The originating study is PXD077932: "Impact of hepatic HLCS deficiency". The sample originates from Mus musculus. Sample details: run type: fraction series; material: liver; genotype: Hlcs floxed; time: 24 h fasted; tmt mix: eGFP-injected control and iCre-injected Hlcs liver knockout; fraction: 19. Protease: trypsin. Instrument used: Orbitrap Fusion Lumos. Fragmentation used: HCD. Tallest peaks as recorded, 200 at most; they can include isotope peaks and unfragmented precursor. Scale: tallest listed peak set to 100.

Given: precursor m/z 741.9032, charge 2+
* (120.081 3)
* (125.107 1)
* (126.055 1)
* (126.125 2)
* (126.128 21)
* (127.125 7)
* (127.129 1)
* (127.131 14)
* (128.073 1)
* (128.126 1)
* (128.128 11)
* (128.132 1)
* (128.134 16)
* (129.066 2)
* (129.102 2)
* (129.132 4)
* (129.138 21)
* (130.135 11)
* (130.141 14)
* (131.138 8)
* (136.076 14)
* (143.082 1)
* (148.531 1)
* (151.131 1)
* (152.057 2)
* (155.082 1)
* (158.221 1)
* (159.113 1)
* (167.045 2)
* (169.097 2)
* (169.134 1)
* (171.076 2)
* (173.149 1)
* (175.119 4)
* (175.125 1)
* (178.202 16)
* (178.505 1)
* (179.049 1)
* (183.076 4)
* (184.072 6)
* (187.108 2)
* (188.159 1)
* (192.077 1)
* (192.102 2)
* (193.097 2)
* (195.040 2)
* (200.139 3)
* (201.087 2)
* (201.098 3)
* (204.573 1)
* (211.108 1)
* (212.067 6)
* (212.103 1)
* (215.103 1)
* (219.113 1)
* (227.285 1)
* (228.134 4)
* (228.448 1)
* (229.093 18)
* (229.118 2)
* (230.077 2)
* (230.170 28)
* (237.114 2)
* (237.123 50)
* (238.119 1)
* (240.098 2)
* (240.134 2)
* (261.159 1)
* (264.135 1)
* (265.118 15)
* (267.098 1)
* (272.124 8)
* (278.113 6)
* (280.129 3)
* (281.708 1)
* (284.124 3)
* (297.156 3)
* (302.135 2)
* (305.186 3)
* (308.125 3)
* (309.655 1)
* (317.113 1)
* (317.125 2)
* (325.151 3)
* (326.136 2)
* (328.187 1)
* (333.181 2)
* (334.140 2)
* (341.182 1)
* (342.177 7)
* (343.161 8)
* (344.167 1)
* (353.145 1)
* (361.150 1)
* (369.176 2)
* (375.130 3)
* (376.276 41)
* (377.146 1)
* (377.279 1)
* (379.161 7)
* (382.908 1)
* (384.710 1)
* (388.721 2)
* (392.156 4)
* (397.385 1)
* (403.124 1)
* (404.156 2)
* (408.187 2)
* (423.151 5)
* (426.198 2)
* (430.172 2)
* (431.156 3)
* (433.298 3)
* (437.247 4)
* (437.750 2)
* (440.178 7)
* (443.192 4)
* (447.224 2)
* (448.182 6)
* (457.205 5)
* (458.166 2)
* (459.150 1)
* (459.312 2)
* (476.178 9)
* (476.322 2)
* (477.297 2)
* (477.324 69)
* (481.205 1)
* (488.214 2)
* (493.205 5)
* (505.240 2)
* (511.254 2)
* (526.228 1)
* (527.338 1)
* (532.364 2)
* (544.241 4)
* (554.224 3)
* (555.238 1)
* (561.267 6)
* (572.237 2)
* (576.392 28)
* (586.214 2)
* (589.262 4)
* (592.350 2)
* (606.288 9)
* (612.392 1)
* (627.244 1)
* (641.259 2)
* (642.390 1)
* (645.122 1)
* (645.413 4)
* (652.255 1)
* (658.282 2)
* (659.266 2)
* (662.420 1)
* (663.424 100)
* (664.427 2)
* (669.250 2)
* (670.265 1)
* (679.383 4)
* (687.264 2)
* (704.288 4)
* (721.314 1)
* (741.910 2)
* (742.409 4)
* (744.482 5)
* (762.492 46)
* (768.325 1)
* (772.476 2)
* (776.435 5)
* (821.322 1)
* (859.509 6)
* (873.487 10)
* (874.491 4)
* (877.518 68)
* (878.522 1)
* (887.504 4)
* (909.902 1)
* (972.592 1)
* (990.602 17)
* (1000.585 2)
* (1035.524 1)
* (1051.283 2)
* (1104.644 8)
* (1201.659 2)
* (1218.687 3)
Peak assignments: 126.13 [reporter ion] | 126.13 [reporter ion] | 127.13 [reporter ion] | 127.13 [reporter ion] | 127.13 [reporter ion] | 128.13 [reporter ion] | 128.13 [reporter ion] | 128.13 [reporter ion] | 128.13 [reporter ion] | 129.13 [reporter ion] | 129.14 [reporter ion] | 130.14 [reporter ion] | 130.14 [reporter ion] | 131.14 [reporter ion] | 136.08 [imm. Y] | 159.11 [internal VS-CO] | 169.10 [internal VS-H2O] | 187.11 [internal VS] | 200.14 [internal NL-CO] | 201.10 [internal NN-CO] | 215.10 [internal DV] | 228.13 [internal NL] | 229.09 [internal NN] | 229.12 [internal LD] | 230.17 [whole tag] | 237.12 [a2] | 265.12 [b2] | 278.11 [internal YN] | 284.12 [internal DVS-H2O] | 302.14 [internal DVS] | 328.19 [internal LDV] | 342.18 [internal NNL] | 343.16 [internal NLD] | 344.17 [internal NLD isotope] | 361.15 [b3-H2O] | 376.28 [y1] | 377.28 [y1 isotope] | 379.16 [b3] | 392.16 [internal YNN] | 457.21 [internal NNLD] | 459.31 [y2-H2O] | 476.18 [b4-NH3] | 477.32 [y2] | 493.21 [b4] | 505.24 [internal YNNL] | 576.39 [y3] | 589.26 [b5-NH3] | 606.29 [b5] | 645.41 [y4-H2O] | 663.42 [y4] | 664.43 [y4 isotope] | 704.29 [b6-NH3] | 721.31 [b6] | 744.48 [y5-H2O] | 762.49 [y5] | 859.51 [y6-H2O] | 877.52 [y6] | 878.52 [y6 isotope] | 972.59 [y7-H2O] | 990.60 [y7] | 1104.64 [y8] | 1201.66 [y9-NH3] | 1218.69 [y9]
Candidates, best first:
1. TYNNLDVSVTK[TMT6plex] (confidence 0.99)
Modifications: a TMT 6/10/11-plex tag on K11 | Elemental formula: C62[13C]4H108N15[15N]O22 | Calculated mass: 1481.7929 Da | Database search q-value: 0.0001 | Taxon: Mus musculus